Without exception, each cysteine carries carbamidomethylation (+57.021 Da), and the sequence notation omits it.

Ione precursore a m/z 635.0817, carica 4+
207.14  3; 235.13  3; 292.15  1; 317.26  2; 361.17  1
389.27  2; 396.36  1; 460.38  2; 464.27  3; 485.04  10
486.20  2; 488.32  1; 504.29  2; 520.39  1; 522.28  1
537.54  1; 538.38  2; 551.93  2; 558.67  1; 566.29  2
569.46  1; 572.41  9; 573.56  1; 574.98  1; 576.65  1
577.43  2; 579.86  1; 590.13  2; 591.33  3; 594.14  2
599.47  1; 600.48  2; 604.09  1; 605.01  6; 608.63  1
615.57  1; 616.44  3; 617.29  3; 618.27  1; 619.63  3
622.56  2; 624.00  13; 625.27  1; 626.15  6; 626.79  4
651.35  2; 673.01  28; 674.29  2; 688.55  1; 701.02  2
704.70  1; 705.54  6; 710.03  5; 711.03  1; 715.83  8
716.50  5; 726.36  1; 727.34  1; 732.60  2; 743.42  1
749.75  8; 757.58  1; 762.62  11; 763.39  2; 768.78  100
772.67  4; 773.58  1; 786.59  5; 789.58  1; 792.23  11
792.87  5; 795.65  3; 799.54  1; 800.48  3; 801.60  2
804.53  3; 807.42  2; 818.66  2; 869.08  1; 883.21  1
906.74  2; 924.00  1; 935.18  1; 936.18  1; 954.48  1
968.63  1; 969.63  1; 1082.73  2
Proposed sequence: YAGTEFGPSNLVDKEKLDIVVSR (0.99)
Elemental formula: C113H181N29O37
Error: -7.7 ppm
Explained intensity: 52%
Bond coverage: 6 of 22
Neutral mass: 2536.298 Da
Order not shown by the fragments: G3-T4, G7-P8, S9-R23
Annotated peaks:
572.41,y15^3
624.00,y17^3
673.01,y18^3
715.83,y19^3
768.78,y21^3
792.23,y22^3
235.13,b2
762.62,y21-H2O^3
504.29,b5-H2O
207.14,a2

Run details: This sample is of Chlamydomonas reinhardtii origin. The sample: run type: fraction series; strain: UTEX 2337 (cell wall-less); material: whole cells; extract: nuclear extract (CelLytic PN kit); method: size exclusion fractionation (BioSep-SEC-s4000), Orbitrap Fusion; fraction: 34. The proteins underwent trypsin digestion. Expect fragment mass errors of up to 0.5 m/z.